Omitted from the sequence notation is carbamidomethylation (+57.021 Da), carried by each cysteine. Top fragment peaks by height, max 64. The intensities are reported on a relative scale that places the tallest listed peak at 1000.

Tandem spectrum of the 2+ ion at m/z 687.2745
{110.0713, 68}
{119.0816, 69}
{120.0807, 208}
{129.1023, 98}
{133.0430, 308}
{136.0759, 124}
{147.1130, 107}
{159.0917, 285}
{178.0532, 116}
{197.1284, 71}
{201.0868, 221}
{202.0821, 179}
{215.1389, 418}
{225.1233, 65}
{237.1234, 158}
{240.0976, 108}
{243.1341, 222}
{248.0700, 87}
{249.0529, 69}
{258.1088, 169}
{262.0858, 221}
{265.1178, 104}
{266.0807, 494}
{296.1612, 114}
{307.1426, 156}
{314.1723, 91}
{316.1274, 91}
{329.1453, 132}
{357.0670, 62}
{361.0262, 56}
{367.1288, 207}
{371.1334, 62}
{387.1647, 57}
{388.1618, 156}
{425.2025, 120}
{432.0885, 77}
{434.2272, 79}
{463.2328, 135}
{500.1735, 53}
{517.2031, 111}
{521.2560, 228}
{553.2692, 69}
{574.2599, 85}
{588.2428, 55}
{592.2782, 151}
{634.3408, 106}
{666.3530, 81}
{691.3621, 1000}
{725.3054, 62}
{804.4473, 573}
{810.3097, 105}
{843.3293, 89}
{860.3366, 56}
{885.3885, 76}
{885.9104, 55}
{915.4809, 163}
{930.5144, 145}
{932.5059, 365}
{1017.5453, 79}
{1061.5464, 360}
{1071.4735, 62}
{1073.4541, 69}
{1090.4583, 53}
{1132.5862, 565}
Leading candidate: SNWEAGNTFTCS (99%)
Chemical formula: C57H80N16O22S
Calculated monoisotopic mass: 1372.5354 Da
Measured neutral mass: 1372.534 Da
Termini: one end was not made by the enzyme
Assignments: [(266.0807, "y2"), (367.1288, "y3"), (202.0821, "b2"), (388.1618, "b3"), (517.2031, "b4"), (588.2428, "b5"), (248.0700, "y2-H2O"), (371.1334, "b3-NH3"), (500.1735, "b4-NH3"), (843.3293, "b8-NH3"), (1090.4583, "b10-H2O"), (240.0976, "internal EAG-H2O"), (258.1088, "internal EAG"), (387.1647, "internal WEA"), (120.0807, "F immonium"), (133.0430, "C(cam) immonium"), (159.0917, "W immonium")]

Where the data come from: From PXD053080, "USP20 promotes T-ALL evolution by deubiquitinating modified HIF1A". Species: Homo sapiens. Conditions of this sample: material: cell lysate immunoprecipitate; genotype: USP20-Flag overexpression; treatment: control IgG pull-down. Peptides were generated by digestion with trypsin. Note that the instrument was Orbitrap Exploris 480. The software merged each recognised isotope cluster into one peak at charge 1.